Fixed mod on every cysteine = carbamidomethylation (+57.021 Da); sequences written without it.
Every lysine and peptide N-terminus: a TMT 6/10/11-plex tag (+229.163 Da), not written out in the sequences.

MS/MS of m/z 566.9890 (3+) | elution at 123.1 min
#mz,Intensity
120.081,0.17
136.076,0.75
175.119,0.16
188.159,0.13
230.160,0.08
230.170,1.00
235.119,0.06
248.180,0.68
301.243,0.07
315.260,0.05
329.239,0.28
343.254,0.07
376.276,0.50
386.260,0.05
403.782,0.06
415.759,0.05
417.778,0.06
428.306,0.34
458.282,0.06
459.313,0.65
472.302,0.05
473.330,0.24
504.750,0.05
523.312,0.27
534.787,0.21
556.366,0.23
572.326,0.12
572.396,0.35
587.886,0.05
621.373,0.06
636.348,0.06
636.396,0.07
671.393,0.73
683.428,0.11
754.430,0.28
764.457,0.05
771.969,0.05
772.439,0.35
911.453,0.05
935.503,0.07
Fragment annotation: 376.276 is y1, 523.312 is y2, 636.396 is y3, 764.457 is y4, 329.239 is b1, 428.306 is b2, 556.366 is b3, 671.393 is b4, 772.439 is b5, 935.503 is b6, 459.313 is y2-CH4SO, 572.396 is y3-CH4SO, 754.430 is b5-H2O, 301.243 is a1, 136.076 is immonium Y, 230.170 is cleaved tag
Best hit: VVQDTYQIM[Oxidation]K
Certainty: firm
Mods: oxidation on M9; Formula: C70[13C]8H129N15[15N]2O22S; Share of listed intensity explained: 69%; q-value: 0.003; Source protein: Hepatocyte growth factor-regulated tyrosine kinase substrate (HGS, O14964); Protein positions: 127-136; Organism: Homo sapiens; Precursor neutral mass: 1697.945 Da; Stretches of unproven order: none

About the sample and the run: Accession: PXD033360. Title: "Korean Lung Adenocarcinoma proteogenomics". Sample: Homo sapiens. The digestion used trypsin. Instrument used: Q Exactive. Fragmentation used: HCD.